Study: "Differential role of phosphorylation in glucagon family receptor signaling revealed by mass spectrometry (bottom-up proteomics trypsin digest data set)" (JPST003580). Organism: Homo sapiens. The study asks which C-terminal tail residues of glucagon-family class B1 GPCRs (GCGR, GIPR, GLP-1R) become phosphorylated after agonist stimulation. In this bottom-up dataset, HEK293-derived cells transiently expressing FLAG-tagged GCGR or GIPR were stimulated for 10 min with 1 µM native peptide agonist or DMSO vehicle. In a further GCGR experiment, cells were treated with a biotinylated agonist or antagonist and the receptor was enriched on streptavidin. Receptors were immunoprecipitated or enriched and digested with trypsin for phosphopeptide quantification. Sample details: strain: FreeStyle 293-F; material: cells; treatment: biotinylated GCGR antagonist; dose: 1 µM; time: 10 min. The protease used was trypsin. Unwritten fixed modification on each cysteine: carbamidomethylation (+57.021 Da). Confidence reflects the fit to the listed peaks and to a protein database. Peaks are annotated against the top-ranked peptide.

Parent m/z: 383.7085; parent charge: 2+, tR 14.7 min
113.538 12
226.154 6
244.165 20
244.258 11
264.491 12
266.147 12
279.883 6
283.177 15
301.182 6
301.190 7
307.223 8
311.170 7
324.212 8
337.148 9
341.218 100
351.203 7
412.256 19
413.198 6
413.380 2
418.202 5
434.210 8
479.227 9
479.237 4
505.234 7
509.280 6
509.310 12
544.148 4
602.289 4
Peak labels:
y2 +PK: 244.17
y4 +PA: 412.26
y5 +P: 509.31
y2-H2O: 226.15
b3-H2O: 337.15
b4-H2O: 434.21
b5-H2O: 505.23
b6-H2O: 602.29
PPA internal: 266.15
Assignment: EQPPAPK, 0.95
Mods: none
Chemical formula: C34H55N9O11
Theoretical neutral mass: 765.4021 Da
Mass error: +0.4 ppm
Share of listed intensity explained: 29%
Backbone bonds with an ion: 3 of 6
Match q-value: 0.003
From protein: Serine/threonine-protein kinase 3 (STK3, Q13188)
Neutral mass: 765.402 Da
Residues whose order the peaks leave open: E1-Q2, P4-A5, P6-K7